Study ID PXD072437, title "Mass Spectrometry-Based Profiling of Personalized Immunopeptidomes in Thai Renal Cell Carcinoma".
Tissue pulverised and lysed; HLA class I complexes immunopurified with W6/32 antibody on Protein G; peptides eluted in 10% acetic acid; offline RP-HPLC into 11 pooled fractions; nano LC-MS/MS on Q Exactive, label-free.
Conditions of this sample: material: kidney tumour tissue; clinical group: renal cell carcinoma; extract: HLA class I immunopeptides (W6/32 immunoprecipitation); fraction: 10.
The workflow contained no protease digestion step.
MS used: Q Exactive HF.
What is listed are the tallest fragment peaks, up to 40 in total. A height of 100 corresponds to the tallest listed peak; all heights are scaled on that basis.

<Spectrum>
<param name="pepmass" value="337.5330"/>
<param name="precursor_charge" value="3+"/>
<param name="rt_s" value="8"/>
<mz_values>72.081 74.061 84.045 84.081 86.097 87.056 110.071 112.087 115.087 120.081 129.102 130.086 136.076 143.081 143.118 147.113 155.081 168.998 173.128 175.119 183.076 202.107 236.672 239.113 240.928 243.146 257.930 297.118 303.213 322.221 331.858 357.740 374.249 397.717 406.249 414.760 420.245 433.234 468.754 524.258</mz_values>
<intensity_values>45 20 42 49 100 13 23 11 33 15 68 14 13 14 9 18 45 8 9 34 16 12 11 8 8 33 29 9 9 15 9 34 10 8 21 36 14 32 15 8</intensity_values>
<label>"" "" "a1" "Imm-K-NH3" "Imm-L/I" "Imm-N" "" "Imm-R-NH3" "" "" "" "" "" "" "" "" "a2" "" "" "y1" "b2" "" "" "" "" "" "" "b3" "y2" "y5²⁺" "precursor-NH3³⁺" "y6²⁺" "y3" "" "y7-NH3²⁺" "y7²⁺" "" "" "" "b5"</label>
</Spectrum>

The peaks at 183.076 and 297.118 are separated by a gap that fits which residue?
They sit 114.042 apart, and that matches asparagine (N) (residue mass 114.043).

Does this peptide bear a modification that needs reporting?
Yes: cyclisation to pyroglutamate on the N-terminus.

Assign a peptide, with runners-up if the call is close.
[Gln->pyro-Glu]-QANARLAKR [99%]